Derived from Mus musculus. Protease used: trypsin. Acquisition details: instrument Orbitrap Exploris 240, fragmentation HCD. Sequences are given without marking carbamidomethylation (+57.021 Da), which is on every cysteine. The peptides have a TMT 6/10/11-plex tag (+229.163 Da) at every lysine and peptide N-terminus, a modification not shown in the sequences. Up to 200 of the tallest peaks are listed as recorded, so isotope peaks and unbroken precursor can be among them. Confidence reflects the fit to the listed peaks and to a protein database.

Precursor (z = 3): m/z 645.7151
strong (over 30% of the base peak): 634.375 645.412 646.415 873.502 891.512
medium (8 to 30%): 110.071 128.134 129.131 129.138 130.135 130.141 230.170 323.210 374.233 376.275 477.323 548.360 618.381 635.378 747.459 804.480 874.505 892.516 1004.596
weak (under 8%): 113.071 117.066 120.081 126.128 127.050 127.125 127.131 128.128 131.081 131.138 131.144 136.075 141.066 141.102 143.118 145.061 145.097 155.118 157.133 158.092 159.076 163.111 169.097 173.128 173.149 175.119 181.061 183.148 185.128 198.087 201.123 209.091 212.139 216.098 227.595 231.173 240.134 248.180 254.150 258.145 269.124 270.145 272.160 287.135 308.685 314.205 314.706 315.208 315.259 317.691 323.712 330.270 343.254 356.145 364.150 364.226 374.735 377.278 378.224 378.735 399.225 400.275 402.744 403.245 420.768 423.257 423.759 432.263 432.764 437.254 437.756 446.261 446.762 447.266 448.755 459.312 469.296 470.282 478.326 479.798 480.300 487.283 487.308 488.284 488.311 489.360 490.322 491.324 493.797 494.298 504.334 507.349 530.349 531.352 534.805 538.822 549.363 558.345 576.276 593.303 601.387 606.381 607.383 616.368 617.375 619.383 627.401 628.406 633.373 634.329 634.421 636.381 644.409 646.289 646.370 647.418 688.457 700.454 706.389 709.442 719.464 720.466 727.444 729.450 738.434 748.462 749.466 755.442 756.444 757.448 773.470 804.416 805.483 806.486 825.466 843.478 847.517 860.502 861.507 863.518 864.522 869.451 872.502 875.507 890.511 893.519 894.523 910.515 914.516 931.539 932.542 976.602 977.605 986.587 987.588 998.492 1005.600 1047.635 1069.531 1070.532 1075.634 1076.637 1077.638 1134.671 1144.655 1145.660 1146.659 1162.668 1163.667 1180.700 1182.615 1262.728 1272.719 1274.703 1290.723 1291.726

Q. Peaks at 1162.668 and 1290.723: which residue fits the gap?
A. The distance between the peaks is 128.055, which fits the residue mass of glutamine (Q), 128.059.

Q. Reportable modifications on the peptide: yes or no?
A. The answer is no.

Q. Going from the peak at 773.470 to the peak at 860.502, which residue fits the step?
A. The spacing comes out at 87.032. That corresponds to serine (S), residue mass 87.032.

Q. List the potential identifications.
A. IGSFLGSLASQPATK
Estimated probability: 99%

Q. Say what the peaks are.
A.
- 117.07: int. GS-CO
- 120.08: imm(F)
- 126.13: tag reporter
- 127.05: int. GS-H2O
- 127.13: tag reporter
- 127.13: tag reporter
- 128.13: tag reporter
- 128.13: tag reporter
- 129.13: tag reporter
- 129.14: tag reporter
- 130.14: tag reporter
- 130.14: tag reporter
- 131.08: int. AS-CO
- 131.14: tag reporter
- 131.14: tag reporter
- 141.07: int. AS-H2O
- 141.10: int. PA-CO
- 145.06: int. GS
- 157.13: int. LA-CO
- 159.08: int. AS
- 169.10: int. PA
- 173.13: int. SL-CO
- 185.13: int. LA
- 198.09: int. SQ-H2O
- 201.12: int. SL
- 216.10: int. SQ
- 230.17: cleaved tag
- 231.17: cleaved tag isotope
- 240.13: int. LGS-H2O
- 254.15: int. SLA-H2O
- 258.15: int. LGS
- 269.12: int. ASQ-H2O
- 270.15: int. PAT
- 272.16: int. SLA
- 287.14: int. ASQ
- 314.21: y4-H2O^2
- 314.71: y4-H2O^2 isotope
- 315.21: y4-H2O^2 2nd isotope
- 315.26: a1
- 323.21: y4^2
- 323.71: y4^2 isotope
- 343.25: b1
- 376.28: y1
- 377.28: y1 isotope
- 400.28: b2
- 459.31: a3
- 469.30: b3-H2O
- 477.32: y2
- 478.33: y2 isotope
- 487.31: b3
- 488.31: b3 isotope
- 530.35: y3-H2O
- 531.35: y3-H2O isotope
- 548.36: y3
- 549.36: y3 isotope
- 606.38: a4
- 607.38: a4 isotope
- 616.37: b4-H2O
- 617.38: b4-H2O isotope
- 627.40: y4-H2O
- 628.41: y4-H2O isotope
- 634.38: b4
- 635.38: b4 isotope
- 636.38: b4 2nd isotope
- 719.46: a5
- 720.47: a5 isotope
- 729.45: b5-H2O
- 747.46: b5
- 748.46: b5 isotope
- 749.47: b5 2nd isotope
- 756.44: y5-NH3
- 757.45: y5-NH3 isotope
- 773.47: y5
- 804.48: b6
- 805.48: b6 isotope
- 806.49: b6 2nd isotope
- 843.48: y6-NH3
- 860.50: y6
- 861.51: y6 isotope
- 863.52: a7
- 864.52: a7 isotope
- 873.50: b7-H2O
- 874.51: b7-H2O isotope
- 875.51: b7-H2O 2nd isotope
- 891.51: b7
- 892.52: b7 isotope
- 893.52: b7 2nd isotope
- 894.52: b7 3rd isotope
- 914.52: y7-NH3
- 931.54: y7
- 932.54: y7 isotope
- 976.60: a8
- 977.61: a8 isotope
- 986.59: b8-H2O
- 987.59: b8-H2O isotope
- 1004.60: b8
- 1005.60: b8 isotope
- 1047.64: a9
- 1075.63: b9
- 1076.64: b9 isotope
- 1077.64: b9 2nd isotope
- 1134.67: a10
- 1144.66: b10-H2O
- 1145.66: b10-H2O isotope
- 1146.66: b10-H2O 2nd isotope
- 1162.67: b10
- 1163.67: b10 isotope
- 1262.73: a11
- 1272.72: b11-H2O
- 1290.72: b11
- 1291.73: b11 isotope

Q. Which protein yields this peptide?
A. Acetyl-CoA acetyltransferase, mitochondrial (Acat1, Q8QZT1), residues 49 to 63.

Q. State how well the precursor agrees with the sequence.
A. Error in ppm: -0.4 (calculated m/z 645.7154).

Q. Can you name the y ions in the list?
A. y1, y2, y3, y4, y5, y6 and y7.